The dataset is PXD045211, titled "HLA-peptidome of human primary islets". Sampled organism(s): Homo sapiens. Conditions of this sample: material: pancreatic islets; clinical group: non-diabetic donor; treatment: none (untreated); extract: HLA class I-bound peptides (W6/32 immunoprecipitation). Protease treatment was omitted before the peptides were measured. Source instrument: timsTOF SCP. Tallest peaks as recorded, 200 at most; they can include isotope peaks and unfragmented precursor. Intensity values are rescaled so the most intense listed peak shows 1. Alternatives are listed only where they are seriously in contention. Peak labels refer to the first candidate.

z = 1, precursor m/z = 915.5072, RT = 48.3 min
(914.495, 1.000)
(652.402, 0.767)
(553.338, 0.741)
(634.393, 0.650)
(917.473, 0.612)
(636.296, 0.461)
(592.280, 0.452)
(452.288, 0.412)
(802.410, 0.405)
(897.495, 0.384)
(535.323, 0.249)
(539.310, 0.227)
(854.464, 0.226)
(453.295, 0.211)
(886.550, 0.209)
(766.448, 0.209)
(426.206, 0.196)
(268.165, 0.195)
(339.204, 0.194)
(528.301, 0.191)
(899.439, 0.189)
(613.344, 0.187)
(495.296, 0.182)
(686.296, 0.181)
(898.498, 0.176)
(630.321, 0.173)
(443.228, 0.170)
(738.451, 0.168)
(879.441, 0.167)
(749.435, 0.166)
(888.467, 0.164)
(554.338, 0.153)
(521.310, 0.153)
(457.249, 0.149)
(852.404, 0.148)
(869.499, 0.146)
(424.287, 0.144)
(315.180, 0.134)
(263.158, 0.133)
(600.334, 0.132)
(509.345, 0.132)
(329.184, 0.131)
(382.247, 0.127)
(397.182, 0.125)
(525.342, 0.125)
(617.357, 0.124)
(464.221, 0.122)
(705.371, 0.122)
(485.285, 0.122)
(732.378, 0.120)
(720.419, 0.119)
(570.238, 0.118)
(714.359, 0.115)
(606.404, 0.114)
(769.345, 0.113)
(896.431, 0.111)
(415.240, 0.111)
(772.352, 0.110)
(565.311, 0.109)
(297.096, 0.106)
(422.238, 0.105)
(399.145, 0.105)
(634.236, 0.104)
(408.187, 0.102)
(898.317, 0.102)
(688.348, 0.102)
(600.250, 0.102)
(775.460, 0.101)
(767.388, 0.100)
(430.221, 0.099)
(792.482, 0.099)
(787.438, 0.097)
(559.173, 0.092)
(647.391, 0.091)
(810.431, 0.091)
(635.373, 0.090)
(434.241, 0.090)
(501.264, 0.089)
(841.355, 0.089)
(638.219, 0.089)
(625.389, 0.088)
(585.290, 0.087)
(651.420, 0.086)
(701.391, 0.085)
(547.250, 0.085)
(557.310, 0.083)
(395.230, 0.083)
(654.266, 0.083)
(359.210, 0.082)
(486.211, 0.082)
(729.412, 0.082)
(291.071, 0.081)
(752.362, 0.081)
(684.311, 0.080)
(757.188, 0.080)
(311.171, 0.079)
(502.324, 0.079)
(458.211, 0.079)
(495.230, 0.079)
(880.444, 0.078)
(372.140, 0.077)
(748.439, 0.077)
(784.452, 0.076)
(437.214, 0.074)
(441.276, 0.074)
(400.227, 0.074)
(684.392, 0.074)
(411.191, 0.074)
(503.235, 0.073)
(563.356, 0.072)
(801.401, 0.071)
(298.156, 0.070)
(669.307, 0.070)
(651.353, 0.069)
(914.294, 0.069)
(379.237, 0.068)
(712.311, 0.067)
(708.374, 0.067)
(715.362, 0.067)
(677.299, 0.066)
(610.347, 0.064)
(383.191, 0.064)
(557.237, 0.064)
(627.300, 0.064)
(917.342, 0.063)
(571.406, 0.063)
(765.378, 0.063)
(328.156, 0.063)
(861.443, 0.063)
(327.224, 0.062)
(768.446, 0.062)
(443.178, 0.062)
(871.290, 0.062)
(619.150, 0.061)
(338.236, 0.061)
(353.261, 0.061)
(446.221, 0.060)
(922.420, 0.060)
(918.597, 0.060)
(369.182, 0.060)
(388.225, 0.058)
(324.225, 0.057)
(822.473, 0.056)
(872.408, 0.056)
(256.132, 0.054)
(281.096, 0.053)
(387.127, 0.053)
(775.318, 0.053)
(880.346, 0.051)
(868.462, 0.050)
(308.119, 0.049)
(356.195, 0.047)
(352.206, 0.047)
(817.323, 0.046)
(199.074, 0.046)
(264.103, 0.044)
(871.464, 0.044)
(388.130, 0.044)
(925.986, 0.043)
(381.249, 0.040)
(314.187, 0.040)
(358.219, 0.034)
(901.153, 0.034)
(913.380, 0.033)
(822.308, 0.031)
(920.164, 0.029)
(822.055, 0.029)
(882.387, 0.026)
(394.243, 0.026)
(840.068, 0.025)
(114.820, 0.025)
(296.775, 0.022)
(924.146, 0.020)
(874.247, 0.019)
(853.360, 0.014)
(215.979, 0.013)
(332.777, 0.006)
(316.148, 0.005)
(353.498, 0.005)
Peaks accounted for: y2 = 264.103; y4 = 464.221; y6 = 592.280; y7 = 705.371; y8 = 802.410; b3 = 324.225; b4 = 381.249; b5 = 452.288; b6 = 553.338; b7 = 652.402; b8 = 766.448; y7-NH3 = 688.348; b6-H2O = 535.323; b7-H2O = 634.393; b8-H2O = 748.439; b8-NH3 = 749.435; a4 = 353.261; a5 = 424.287; a6 = 525.342; a8 = 738.451; parent-H2O = 897.495; PIG internal = 268.165; GATV internal = 329.184; PIGA internal = 339.204; b5 13C = 453.295; b6 13C = 554.338; parent-H2O 13C = 898.498
Leading candidate: LPIGATVNM (secure, 99%)
Mods: none
Elemental formula: C40H70N10O12S
Explained intensity: 31%
Backbone bonds with an ion: 8 of 8
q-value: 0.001
Observed mass: 914.500 Da
Order not fixed by the main ion series: none